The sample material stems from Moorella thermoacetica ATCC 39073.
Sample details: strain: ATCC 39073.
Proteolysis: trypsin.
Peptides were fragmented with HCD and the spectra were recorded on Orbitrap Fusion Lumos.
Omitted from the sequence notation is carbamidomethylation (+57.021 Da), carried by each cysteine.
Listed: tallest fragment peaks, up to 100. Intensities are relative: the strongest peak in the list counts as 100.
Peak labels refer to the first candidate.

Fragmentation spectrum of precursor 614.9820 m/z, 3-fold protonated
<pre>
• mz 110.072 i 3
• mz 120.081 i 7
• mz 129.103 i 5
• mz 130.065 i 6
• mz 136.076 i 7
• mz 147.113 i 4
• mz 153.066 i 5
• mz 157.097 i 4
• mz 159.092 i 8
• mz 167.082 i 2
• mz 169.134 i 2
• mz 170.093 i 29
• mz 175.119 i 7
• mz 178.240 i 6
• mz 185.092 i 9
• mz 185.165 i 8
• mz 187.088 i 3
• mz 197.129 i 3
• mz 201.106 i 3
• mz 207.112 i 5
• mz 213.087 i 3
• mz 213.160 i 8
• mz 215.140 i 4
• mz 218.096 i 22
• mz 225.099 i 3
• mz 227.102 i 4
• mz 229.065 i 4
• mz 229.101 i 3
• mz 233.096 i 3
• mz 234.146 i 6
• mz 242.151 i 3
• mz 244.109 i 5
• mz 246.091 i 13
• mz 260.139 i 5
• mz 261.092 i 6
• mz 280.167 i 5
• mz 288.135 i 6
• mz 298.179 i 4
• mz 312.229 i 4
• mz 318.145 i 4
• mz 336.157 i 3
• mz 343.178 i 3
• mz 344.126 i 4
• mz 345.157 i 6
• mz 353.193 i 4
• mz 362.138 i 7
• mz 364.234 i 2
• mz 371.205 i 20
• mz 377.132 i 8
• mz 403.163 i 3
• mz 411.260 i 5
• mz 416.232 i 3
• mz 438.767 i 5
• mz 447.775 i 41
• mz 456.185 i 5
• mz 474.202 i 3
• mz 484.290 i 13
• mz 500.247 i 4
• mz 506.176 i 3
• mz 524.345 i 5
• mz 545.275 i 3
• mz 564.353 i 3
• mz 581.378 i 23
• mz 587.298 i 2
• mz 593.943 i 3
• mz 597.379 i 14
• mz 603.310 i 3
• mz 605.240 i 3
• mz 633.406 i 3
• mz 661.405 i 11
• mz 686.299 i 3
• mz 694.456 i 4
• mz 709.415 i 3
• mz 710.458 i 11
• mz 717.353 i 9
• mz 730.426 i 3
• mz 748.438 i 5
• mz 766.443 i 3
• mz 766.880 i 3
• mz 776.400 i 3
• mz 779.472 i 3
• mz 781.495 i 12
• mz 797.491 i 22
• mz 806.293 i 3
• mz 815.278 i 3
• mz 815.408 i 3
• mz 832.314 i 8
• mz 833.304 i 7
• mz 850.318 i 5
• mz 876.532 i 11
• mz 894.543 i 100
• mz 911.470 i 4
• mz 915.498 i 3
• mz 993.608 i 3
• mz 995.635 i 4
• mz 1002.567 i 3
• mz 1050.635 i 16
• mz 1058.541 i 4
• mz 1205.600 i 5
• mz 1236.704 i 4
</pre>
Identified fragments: {"y1": 147.113, "y2": 234.146, "y3": 371.205, "y4": 484.290, "y5": 597.379, "y6": 710.458, "y7": 797.491, "y8": 894.543, "y8 2+": 447.775, "y9": 993.608, "y10": 1050.635, "y11": 1236.704, "b2": 246.091, "b3": 377.132, "b4": 506.176, "b7": 850.318, "y1-H2O": 129.103, "y3-H2O": 353.193, "y8-H2O": 876.532, "y8-H2O 2+": 438.767, "b2-NH3": 229.065, "b7-H2O": 832.314, "b7-NH3": 833.304, "a2": 218.096, "internal GV": 157.097, "internal PS-H2O": 167.082, "internal VP-CO": 169.134, "internal PS": 185.092, "internal VP": 197.129, "internal HS": 225.099, "internal ME-CO": 233.096, "internal WG": 244.109, "internal TW-CO": 260.139, "internal ME": 261.092, "internal PSI-H2O": 280.167, "internal TW": 288.135, "internal PSI": 298.179, "internal WGV": 343.178, "internal MET-H2O": 344.126, "internal TWG": 345.157, "internal MET": 362.138, "internal LLH": 364.234, "internal PSIL": 411.260, "internal ETWG": 474.202, "internal PSILL": 524.345, "internal PSILLH": 661.405, "imm(H)": 110.072, "imm(W)": 159.092}
Candidates: {"NMMETWGVPSILLHSK": 0.99}
PTMs: none; Chemical formula: C82H131N21O23S2; Calculated monoisotopic mass: 1841.9168 Da; Precursor error: +4.0 ppm; Intensity explained: 64%; Measured neutral mass: 1841.924 Da; Peptide ends: one end was not made by the enzyme; Residues whose order the peaks leave open: N1-M2